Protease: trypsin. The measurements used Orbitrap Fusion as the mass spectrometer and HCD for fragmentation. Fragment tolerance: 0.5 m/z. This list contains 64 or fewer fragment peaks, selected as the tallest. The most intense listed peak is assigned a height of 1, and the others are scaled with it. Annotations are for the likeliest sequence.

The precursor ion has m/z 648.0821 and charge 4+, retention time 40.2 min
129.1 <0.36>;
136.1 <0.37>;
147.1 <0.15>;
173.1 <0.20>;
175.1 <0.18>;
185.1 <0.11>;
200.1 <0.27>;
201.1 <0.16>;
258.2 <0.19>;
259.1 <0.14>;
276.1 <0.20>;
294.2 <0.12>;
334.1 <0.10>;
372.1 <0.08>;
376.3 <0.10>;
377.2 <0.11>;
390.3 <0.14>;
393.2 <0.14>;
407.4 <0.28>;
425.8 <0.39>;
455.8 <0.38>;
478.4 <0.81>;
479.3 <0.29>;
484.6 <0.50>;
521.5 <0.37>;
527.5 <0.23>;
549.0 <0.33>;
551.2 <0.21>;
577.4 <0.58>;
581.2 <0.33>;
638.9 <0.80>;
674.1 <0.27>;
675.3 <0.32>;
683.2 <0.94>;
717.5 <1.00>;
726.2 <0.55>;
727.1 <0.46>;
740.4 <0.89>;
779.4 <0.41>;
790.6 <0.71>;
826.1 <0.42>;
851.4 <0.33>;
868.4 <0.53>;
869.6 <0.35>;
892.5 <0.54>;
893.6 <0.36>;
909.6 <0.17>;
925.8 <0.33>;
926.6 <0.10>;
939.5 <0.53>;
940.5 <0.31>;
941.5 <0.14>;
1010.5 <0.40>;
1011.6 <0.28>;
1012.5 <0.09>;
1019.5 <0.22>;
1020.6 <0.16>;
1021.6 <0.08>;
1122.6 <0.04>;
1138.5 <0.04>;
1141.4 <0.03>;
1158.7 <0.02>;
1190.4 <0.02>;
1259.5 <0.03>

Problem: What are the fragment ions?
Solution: 147.1 (y1), 276.1 (y2), 407.4 (y3), 478.4 (y4), 577.4 (y5), 740.4 (y6), 868.4 (y7), 939.5 (y8), 1010.5 (y9), 1138.5 (y10), 294.2 (b2), 393.2 (b3), 779.4 (b7), 390.3 (b7^2), 892.5 (b8), 683.2 (b13^2), 455.8 (b13^3), 726.2 (b14^2), 484.6 (b14^3), 790.6 (b15^2), 527.5 (b15^3), 826.1 (b16^2), 551.2 (b16^3), 925.8 (b18^2), 258.2 (y2-H2O), 376.3 (b3-NH3), 674.1 (b13-H2O^2), 717.5 (b14-H2O^2), 129.1 (y1-H2O or a1), 136.1 (Imm-Y), 479.3 (y4 iso1), 869.6 (y7 iso1), 893.6 (b8 iso1), 940.5 (y8 iso1), 1011.6 (y9 iso1)

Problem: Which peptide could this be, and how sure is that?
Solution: RHVTDGLLKGTDASQAAQYVAMEK (near certain, 99%)